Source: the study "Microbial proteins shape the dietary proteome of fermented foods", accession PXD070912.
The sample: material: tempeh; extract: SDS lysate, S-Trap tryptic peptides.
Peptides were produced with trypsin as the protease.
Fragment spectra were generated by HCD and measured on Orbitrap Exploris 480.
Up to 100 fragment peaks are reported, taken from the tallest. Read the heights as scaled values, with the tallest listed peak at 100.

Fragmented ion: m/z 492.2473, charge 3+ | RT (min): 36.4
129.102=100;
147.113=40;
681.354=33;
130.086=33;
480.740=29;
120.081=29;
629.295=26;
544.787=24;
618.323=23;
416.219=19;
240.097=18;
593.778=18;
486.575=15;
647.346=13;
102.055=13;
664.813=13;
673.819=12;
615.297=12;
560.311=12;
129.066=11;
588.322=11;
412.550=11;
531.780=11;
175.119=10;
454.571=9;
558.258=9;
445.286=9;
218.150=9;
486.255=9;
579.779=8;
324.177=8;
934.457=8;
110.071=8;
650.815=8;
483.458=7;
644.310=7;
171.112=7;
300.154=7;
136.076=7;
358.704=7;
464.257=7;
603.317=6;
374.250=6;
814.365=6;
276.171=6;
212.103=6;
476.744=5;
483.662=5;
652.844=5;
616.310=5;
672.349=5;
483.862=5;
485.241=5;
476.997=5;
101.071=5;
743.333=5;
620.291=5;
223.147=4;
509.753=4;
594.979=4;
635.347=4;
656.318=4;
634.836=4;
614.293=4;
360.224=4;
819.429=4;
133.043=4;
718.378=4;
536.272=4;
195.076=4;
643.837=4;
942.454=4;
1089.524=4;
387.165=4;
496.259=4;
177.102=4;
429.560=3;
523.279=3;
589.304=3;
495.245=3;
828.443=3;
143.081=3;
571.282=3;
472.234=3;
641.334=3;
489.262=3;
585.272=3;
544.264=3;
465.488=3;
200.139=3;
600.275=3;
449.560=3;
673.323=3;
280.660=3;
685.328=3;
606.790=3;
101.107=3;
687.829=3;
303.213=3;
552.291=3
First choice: [Gln->pyro-Glu]-QQFKEDRAEAAAK
Confidence: 99%
PTMs: cyclisation to pyroglutamate on the N-terminus
Calculated monoisotopic mass: 1473.7212 Da
Explained intensity: 55%
Cleavages seen: 10 of 12
Order not shown by the fragments: Q1-Q2, R7-A8
Ions assigned:
101.071,Q immonium
101.107,K immonium
102.055,E immonium
120.081,F immonium
129.102,y1-H2O
130.086,y1-NH3
143.081,internal-AA
147.113,y1
200.139,y2-H2O
212.103,a2
218.150,y2
240.097,b2
276.171,internal-FK
358.704,y7 2+
360.224,y4
387.165,b3
412.550,y11 3+
416.219,y8 2+
480.740,y9 2+
486.575,parent-NH3 3+
489.262,y5
536.272,y10-NH3 2+
544.787,y10 2+
558.258,b9 2+
593.778,b10 2+
616.310,a5
618.323,y11 2+
620.291,b11-H2O 2+
629.295,b11 2+
644.310,b5
664.813,b12 2+
942.454,y9-H2O
Further peaks fit a co-eluting peptide: LGELKDTASDAAKR, charge 3, m/z 492.27; its peaks: b2 171.112, y1 175.119, b3 300.154, y2 303.213, y3 374.250, y4 445.286, y5 560.311, y6 647.346, y7 718.378, y8 819.429, b8 828.443, y9 934.457